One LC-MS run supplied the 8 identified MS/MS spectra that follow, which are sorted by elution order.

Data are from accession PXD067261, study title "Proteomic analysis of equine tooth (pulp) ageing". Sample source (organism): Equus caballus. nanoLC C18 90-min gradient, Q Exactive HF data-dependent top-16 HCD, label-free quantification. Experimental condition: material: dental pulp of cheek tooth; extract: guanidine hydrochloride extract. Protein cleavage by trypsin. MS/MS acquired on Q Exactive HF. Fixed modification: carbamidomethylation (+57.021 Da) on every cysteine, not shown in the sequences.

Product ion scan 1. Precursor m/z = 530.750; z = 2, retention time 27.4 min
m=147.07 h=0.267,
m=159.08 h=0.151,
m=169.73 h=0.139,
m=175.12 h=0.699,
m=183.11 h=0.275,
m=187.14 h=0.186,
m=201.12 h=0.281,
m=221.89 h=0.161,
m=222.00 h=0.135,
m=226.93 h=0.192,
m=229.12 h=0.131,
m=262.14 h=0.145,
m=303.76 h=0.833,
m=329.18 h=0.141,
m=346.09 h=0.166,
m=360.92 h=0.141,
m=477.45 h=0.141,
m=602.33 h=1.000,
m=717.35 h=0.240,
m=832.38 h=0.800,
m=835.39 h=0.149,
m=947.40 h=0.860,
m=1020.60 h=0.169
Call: IDDDANLER, firm, 99%
Calculated mass: 1059.4833 Da; Measured neutral mass: 1059.485 Da
Assigned peaks: y(1) +R (175.12); y(5) (602.33); y(6) +D (717.35); y(7) +D (832.38); y(8) +D (947.40); b(2) +ID (229.12); a(2) (201.12); DDD internal (346.09)

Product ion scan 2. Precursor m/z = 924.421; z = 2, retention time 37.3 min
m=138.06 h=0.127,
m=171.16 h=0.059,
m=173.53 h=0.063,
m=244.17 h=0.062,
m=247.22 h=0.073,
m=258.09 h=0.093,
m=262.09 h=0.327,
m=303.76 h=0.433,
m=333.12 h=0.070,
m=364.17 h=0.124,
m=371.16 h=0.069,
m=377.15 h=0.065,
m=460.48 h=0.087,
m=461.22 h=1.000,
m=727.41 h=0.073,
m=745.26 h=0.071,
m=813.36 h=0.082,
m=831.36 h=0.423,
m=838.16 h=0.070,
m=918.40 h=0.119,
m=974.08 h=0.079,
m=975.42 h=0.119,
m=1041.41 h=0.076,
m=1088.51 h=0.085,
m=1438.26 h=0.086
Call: TCEQLQLGSPSGEPCGK, good, 90%
Calculated mass: 1846.8189 Da; Source protein: Integrin alpha-4 (ITGA4, A0A9L0S500); Position in protein: 100-116; Measured neutral mass: 1846.827 Da
Assigned peaks: y(3) +CGK (364.17); y(4) +P (461.22); y(8) (831.36); y(9) +S (918.40); y(10) +G (975.42); y(11) +L (1088.51); b(2) +TC (262.09); y(8)-H2O (813.36); PC internal (258.09); PSGE internal (371.16)

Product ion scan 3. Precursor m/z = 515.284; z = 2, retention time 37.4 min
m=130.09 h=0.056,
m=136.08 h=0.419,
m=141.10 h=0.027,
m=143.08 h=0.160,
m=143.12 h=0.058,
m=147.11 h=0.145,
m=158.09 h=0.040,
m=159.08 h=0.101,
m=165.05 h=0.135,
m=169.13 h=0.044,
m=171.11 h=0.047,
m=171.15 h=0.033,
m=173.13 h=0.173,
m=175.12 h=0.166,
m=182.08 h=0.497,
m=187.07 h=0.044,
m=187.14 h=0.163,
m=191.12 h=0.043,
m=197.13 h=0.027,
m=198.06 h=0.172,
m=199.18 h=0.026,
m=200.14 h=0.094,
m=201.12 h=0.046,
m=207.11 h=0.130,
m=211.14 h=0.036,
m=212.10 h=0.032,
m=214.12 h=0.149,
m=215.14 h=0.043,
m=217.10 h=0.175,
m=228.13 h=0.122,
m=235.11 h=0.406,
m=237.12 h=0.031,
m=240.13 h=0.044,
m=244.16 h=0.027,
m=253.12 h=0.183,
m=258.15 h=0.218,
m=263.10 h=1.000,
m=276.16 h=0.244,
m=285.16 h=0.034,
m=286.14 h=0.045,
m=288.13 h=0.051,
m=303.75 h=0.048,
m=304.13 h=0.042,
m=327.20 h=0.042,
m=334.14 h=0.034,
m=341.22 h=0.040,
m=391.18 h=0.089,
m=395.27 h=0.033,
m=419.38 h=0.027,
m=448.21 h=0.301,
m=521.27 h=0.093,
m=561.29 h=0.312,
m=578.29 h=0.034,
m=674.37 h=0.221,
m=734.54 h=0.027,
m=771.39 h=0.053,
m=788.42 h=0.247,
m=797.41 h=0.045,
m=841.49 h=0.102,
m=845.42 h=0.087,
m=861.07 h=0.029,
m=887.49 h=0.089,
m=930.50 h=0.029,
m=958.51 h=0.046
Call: AAVNLLGDEK, firm, 99%
Calculated mass: 1028.5502 Da; Source protein: Receptor expression-enhancing protein (REEP5, A0A9L0RD83); Position in protein: 177-186; Measured neutral mass: 1028.553 Da
Assigned peaks: y(1) +K (147.11); y(2) +E (276.16); y(3) +D (391.18); y(4) +G (448.21); y(5) +L (561.29); y(6) +L (674.37); y(7) +N (788.42); y(8) +V (887.49); y(9) +A (958.51); b(2) +AA (143.08); y(1)-NH3 (130.09); y(2)-H2O (258.15); y(7)-NH3 (771.39); AVN internal (285.16); LGD internal (286.14); VNL internal (327.20); NLL internal (341.22)

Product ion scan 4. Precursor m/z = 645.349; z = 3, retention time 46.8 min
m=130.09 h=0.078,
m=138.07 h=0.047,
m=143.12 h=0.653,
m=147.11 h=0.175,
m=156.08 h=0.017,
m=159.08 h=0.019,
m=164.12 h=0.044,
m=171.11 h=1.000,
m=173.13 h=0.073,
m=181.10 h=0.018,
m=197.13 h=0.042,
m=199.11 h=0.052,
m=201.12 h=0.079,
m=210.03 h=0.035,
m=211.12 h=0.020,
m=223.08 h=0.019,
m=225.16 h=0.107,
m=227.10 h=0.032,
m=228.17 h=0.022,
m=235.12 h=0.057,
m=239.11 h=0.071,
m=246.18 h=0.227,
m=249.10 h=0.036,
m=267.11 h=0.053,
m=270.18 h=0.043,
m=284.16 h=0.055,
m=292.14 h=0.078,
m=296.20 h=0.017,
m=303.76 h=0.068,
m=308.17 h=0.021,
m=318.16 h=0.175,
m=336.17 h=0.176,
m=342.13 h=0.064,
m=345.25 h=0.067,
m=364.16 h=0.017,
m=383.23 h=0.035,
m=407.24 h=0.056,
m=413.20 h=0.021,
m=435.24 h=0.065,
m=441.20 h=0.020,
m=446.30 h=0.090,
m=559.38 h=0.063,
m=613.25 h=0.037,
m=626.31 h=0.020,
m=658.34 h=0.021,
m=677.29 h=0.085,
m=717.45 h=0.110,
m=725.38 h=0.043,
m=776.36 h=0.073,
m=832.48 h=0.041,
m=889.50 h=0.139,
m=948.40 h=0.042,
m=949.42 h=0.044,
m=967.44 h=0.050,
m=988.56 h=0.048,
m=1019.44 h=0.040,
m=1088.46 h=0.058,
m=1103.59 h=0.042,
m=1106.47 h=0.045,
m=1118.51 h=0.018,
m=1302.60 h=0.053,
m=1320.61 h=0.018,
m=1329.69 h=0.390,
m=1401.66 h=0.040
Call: VAVPTHPEDVGDASLTVVK, firm, 99%
Calculated mass: 1933.0157 Da; Source protein: Versican core protein (VCAN, A0A5F5PVK6); Position in protein: 102-120; Measured neutral mass: 1933.025 Da
Assigned peaks: y(1) +K (147.11); y(2) +V (246.18); y(3) +V (345.25); y(3)(2+) (173.13); y(4) +T (446.30); y(5) +L (559.38); y(7) +AS (717.45); y(8) +D (832.48); y(9) +G (889.50); y(10) +V (988.56); y(11) +D (1103.59); y(13) +PE (1329.69); b(2) +VA (171.11); b(3) +V (270.18); y(1)-NH3 (130.09); y(2)-H2O (228.17); a(2) (143.12); AS internal (159.08); PT-H2O internal (181.10); VP internal (197.13); PT internal (199.11); SL internal (201.12); TH-CO internal (211.12); PE internal (227.10); HP internal (235.12); TH internal (239.11); PTH-H2O internal (318.16); PTH internal (336.17); PED internal (342.13); HPE internal (364.16); VPTH internal (435.24); PEDV internal (441.20); PEDVGD internal (613.25); PTHPED internal (677.29)

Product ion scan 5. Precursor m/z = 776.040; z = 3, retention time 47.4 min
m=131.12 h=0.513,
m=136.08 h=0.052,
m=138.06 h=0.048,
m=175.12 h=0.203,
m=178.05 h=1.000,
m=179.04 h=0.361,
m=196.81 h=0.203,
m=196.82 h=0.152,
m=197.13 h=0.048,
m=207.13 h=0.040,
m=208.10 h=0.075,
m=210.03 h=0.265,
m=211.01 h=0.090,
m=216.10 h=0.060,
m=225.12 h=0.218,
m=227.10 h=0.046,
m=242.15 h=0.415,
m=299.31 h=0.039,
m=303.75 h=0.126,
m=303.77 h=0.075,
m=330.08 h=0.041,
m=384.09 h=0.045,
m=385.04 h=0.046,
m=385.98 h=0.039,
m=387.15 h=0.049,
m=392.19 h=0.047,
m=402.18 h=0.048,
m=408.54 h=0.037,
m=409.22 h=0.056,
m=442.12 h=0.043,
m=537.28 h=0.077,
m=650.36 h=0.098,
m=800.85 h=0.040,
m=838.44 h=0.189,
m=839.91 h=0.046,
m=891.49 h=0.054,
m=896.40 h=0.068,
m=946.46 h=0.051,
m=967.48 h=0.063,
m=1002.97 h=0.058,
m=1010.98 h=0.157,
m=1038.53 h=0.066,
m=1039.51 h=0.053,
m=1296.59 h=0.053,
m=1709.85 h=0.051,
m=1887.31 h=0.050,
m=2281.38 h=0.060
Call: LQEEM[+15.9949]VQREEAESTLQSFR, firm, 99%
Calculated mass: 2325.0907 Da; Measured neutral mass: 2325.098 Da
Assigned peaks: y(1) +R (175.12); y(3) +SF (409.22); y(4) +Q (537.28); y(5) +L (650.36); y(7) +ST (838.44); y(8) +E (967.48); y(9) +A (1038.53); y(11) +EE (1296.59); b(2) +LQ (242.15); b(17)(2+) (1002.97); y(3)-NH3 (392.19); b(2)-NH3 (225.12); QEE internal (387.15)

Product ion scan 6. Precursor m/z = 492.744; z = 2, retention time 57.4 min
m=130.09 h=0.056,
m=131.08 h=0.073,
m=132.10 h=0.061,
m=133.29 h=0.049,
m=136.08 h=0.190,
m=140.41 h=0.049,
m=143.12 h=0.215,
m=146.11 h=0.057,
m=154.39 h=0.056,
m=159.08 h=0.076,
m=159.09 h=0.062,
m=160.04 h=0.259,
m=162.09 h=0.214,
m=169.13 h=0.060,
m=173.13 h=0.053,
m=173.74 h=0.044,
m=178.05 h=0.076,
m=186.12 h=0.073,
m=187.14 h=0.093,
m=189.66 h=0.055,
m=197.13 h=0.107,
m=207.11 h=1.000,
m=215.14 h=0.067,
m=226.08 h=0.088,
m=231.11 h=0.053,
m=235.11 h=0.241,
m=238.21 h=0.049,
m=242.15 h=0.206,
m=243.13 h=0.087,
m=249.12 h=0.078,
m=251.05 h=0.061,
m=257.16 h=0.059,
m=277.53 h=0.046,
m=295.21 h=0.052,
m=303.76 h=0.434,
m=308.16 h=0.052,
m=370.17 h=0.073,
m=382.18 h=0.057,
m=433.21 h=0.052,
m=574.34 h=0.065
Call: SFFTNQQL, good, 90%
Calculated mass: 983.4712 Da; Source protein: Ferrochelatase (FECH, F6SY68); Position in protein: 344-351; Measured neutral mass: 983.473 Da
Assigned peaks: y(1) +L (132.10); b(2) +SF (235.11); b(3) +F (382.18); y(2)-H2O (242.15); y(2)-NH3 (243.13); a(2) (207.11)

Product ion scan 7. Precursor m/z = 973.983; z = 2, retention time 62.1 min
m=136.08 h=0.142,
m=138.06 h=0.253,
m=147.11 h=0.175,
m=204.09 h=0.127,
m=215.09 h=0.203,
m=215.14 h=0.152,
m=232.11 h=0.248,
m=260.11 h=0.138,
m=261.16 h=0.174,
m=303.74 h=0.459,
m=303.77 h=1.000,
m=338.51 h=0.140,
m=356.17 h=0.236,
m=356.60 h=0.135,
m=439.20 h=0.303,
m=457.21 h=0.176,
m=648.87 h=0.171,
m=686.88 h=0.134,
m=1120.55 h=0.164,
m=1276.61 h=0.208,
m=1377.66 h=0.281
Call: [-17.0265]-QLMTLTSELSQARDENK, good, 90%
Calculated mass: 1945.9415 Da; Source protein: Ezrin (EZR, F7BPT4); Position in protein: 608-624; Measured neutral mass: 1945.951 Da
Assigned peaks: y(1) +K (147.11); y(2) +N (261.16); y(11) (1276.61); y(12) +T (1377.66); b(3) +[-17.0265]-QLM (356.17); b(4) +T (457.21); b(4)-H2O (439.20)

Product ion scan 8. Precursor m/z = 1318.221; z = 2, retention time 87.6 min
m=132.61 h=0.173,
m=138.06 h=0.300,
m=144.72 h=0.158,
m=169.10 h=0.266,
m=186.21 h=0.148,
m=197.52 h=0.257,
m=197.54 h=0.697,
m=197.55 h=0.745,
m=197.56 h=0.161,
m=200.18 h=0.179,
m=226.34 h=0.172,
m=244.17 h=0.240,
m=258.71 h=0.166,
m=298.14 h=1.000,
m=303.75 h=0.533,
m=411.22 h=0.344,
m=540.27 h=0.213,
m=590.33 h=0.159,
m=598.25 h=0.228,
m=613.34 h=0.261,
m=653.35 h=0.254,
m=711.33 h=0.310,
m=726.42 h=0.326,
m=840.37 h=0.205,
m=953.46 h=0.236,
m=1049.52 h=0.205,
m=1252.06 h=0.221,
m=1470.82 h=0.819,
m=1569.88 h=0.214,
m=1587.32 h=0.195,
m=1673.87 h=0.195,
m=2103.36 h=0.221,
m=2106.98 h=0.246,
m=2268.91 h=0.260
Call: NADPAELELIVPSPAFILTAESLPK, good, 90%
Calculated mass: 2634.4156 Da; Source protein: Collagen alpha-3(VI) chain (COL6A3, A0A5F5PTP6); Position in protein: 1083-1107; Measured neutral mass: 2634.427 Da
Assigned peaks: y(2) +PK (244.17); y(14) (1470.82); y(15) +V (1569.88); b(6) (598.25); b(7) +L (711.33); b(8) +E (840.37); b(9) +L (953.46); b(10)-NH3 (1049.52); PAE internal (298.14); PAEL internal (411.22); PAELE internal (540.27); PSPAFI internal (613.34); PAELEL internal (653.35)